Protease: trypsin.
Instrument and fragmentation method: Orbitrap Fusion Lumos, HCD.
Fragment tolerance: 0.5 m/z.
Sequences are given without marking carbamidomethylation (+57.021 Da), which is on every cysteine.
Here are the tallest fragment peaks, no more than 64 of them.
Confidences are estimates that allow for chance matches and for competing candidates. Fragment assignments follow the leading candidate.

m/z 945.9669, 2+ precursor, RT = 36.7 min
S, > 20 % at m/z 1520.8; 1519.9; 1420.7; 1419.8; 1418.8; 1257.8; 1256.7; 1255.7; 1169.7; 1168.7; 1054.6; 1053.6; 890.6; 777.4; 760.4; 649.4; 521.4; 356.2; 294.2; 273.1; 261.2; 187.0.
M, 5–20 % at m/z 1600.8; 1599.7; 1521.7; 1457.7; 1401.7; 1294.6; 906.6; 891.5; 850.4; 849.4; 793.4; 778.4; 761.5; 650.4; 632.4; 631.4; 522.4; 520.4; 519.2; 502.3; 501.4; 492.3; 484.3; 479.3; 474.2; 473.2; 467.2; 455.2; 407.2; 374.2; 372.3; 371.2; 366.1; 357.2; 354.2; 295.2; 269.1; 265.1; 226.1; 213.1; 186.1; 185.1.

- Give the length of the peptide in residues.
  Its length is 16 residues.

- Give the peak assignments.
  {"187.0": "b2", "294.2": "y2", "354.2": "b4-H2O", "372.3": "b4", "407.2": "y3", "455.2": "b5-H2O", "473.2": "b5", "521.4": "y4", "522.4": "y4+i", "631.4": "y5-H2O", "632.4": "y5-NH3", "649.4": "y5", "650.4": "y5+i", "760.4": "y12^2 or y6-NH3", "777.4": "y6", "778.4": "y6+i", "890.6": "y7", "891.5": "y7+i", "1053.6": "y8", "1054.6": "y8+i", "1168.7": "y9", "1169.7": "y9+i", "1255.7": "y10", "1256.7": "y10+i", "1401.7": "y11-NH3", "1418.8": "y11", "1419.8": "y11+i", "1519.9": "y12", "1520.8": "y12+i"}

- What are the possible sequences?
  VSGQTYSDYLQQNIFK, 0.99

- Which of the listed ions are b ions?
  b2, b4 and b5.

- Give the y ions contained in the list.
  y2, y3, y4, y5, y6, y7, y8, y9, y10, y11 and y12.

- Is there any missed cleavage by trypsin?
  No.